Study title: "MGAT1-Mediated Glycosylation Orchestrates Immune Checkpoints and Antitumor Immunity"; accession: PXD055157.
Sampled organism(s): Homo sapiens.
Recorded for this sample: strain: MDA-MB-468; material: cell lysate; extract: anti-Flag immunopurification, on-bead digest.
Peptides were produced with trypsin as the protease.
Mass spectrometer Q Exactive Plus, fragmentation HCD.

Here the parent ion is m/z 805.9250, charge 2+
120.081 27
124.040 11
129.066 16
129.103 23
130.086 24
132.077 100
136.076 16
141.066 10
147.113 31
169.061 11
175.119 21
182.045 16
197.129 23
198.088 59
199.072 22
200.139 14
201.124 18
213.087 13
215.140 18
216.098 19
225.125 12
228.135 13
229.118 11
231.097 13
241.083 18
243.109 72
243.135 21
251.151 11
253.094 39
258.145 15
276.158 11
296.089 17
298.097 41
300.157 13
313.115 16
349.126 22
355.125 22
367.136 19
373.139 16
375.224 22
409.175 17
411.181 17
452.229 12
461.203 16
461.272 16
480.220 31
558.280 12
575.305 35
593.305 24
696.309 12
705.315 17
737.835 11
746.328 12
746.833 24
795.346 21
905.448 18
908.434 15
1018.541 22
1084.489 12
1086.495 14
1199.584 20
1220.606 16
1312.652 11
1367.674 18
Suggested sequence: HDNLIISDLENTVK (0.99)
Modifications: none
Elemental formula: C69H115N19O25
Bonds covered: 6 of 13
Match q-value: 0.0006
Species: Homo sapiens
Cleavage: one end was not made by the enzyme
Order not fixed by the main ion series: H1-D2, I6-E10, N11-V13
Peak annotations: y1-H2O (129.103); y1-NH3 (130.086); y1 (147.113); b2 (253.094); b3-H2O (349.126); b3 (367.136); a4 (452.229); y4 (461.272); b4 (480.220); b5 (593.305); y9 (1018.541)